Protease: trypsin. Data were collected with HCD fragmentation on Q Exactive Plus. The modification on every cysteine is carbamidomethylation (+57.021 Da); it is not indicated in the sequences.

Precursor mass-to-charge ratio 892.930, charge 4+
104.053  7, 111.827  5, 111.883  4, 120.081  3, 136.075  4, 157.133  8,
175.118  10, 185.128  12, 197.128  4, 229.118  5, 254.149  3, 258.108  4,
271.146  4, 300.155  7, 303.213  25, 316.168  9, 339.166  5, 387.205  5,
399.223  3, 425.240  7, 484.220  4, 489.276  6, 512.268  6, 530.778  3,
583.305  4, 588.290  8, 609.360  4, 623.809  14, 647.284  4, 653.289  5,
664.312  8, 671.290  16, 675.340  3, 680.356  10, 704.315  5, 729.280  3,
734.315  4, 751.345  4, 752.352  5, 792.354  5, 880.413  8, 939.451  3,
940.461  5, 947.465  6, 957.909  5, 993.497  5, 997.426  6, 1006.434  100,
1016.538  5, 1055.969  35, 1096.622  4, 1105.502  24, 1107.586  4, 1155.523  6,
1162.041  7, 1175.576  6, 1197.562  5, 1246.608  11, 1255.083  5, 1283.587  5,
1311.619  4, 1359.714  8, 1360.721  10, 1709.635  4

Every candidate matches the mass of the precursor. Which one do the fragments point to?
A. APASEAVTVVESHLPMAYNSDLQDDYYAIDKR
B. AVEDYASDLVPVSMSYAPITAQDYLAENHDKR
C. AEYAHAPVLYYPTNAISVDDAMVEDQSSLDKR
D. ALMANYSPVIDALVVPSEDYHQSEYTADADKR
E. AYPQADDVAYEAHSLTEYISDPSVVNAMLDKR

D: ALMANYSPVIDALVVPSEDYHQSEYTADADKR.

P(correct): 0.99
Labelled peaks:
104.053 → Imm-M
136.075 → Imm-Y
157.133 → a2
175.118 → y1
185.128 → b2
197.128 → internal PV
229.118 → internal ID
258.108 → internal ADA
300.155 → internal IDA
303.213 → y2
316.168 → b3
387.205 → b4
399.223 → internal VIDA
425.240 → internal PVID
484.220 → b5-NH3
489.276 → y4
609.360 → internal PVIDAL
647.284 → b6-NH3
664.312 → b6
671.290 → y17^3
675.340 → y6
704.315 → y18^3
729.280 → internal PSEDYH
734.315 → b7-NH3
751.345 → b7
792.354 → y13^2
939.451 → y8
947.465 → b9
957.909 → y16^2
997.426 → y17-H2O^2
1006.434 → y17^2
1055.969 → y18^2
1105.502 → y19^2
1155.523 → y10
1162.041 → y20^2
1175.576 → b11
1197.562 → y21^2
1246.608 → b12
1255.083 → y22^2
1283.587 → y11
1311.619 → y23^2